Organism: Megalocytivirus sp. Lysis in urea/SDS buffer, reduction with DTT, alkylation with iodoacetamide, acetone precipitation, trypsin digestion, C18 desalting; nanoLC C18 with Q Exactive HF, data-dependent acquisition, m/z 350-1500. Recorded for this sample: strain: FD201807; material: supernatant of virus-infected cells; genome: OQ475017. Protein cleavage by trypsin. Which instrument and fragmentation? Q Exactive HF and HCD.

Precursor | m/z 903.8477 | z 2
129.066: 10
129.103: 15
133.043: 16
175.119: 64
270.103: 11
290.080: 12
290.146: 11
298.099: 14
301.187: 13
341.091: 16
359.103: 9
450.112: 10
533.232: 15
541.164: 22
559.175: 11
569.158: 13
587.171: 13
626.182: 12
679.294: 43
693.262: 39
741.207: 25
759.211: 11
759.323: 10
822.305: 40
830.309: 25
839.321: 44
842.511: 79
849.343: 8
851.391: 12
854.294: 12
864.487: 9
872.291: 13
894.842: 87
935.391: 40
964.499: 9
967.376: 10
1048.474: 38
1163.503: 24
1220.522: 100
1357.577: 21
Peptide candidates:
- EC[Carbamidomethyl]C[Carbamidomethyl]HGDLLEC[Carbamidomethyl]AD[Carbamidomethyl]DR | 0.70
- none of these | 0.30
Measured neutral mass: 1805.681 Da
Annotation: 133.043 (Imm-C(cam)); 175.119 (y1); 270.103 (internal-C[Carbamidomethyl]H-28); 290.080 (b2); 290.146 (y2); 298.099 (internal-C[Carbamidomethyl]H); 450.112 (b3); 533.232 (y4); 559.175 (a4); 569.158 (b4-18); 587.171 (b4); 626.182 (b5-18); 679.294 (y11^2); 693.262 (y5); 741.207 (b6-18); 822.305 (y6); 839.321 (y13^2); 854.294 (b7-18); 894.842 (p-18^2); 935.391 (y7); 967.376 (b8-18); 1048.474 (y8); 1163.503 (y9); 1220.522 (y10); 1357.577 (y11)